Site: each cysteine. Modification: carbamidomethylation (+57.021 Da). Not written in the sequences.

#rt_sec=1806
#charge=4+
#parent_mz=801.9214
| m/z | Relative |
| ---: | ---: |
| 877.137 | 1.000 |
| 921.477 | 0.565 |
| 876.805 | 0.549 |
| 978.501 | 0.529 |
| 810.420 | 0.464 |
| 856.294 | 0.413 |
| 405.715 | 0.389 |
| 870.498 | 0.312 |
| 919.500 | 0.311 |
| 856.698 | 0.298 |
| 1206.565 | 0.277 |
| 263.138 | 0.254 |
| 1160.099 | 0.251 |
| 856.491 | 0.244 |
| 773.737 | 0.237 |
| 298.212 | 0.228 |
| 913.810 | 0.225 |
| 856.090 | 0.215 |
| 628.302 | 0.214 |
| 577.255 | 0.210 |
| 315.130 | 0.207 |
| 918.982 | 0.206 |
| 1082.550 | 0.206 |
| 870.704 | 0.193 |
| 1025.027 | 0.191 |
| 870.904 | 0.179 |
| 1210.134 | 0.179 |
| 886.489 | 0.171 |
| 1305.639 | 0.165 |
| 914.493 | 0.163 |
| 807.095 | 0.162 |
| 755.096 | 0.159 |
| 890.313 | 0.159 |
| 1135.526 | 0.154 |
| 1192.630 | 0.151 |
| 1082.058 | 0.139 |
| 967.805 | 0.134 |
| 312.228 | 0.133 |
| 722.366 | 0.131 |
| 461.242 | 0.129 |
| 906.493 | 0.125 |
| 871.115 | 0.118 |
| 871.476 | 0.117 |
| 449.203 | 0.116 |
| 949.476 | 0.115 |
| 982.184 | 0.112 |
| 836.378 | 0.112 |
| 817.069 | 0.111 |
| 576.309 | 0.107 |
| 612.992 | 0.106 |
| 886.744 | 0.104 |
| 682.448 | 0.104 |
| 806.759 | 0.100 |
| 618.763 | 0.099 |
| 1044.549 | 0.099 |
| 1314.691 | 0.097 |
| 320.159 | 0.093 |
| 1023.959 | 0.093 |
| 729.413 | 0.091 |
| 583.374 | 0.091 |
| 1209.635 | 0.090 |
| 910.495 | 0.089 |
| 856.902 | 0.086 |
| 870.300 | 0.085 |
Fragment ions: y25+++ isotope = 877.14; y25+++ = 876.81; y8 = 810.42; y8++ = 405.72; y26+++ = 919.50; b2 = 263.14; y22++ = 1160.10; y22+++ = 773.74; b5 = 577.26; internal-GEQ = 315.13; y17++ = 918.98; y20++ isotope = 1082.55; y19++ = 1025.03; y23++ isotope = 1210.13; y23+++ isotope = 807.10; y20++ = 1082.06; y9-NH3 = 906.49; b4 = 449.20; b17++ = 949.48; y6 = 576.31; y17+++ = 612.99; y23+++ = 806.76; y25++ = 1314.69; b3 = 320.16; y23++ = 1209.64
Best match: YVGEQPLVGVNPDPERFDGVLLPHSVSGAR, probability 0.90
Modified residues: none; Calculated mass: 3203.6364 Da; Mass error: +6.3 ppm; Matched intensity: 46%; Bond coverage: 12 of 29; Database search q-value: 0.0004; Source protein: NAD+ kinase (MXAN_6541, Q1CY60); Location: 99-128; Taxon: Myxococcus xanthus; Residues the ladder does not order: Y1-V2, P6-L7, G9-V10, P12-D13, P14-F17, D18-L22, P23-H24, S25-R30
Apparently also in the isolation window: VLVVTLGPPVPPDGSR/2 at m/z 801.96, with b3 = 312.23; y6 = 628.30; b7 = 682.45; y9 = 921.48; y10 = 978.50; y12 = 1192.63

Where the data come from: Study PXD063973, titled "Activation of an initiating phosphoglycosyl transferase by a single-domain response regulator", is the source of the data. Biological source: Myxococcus xanthus DK 1622. The digestion used trypsin. Instrument used: Orbitrap Exploris 480. Fragmentation used: HCD.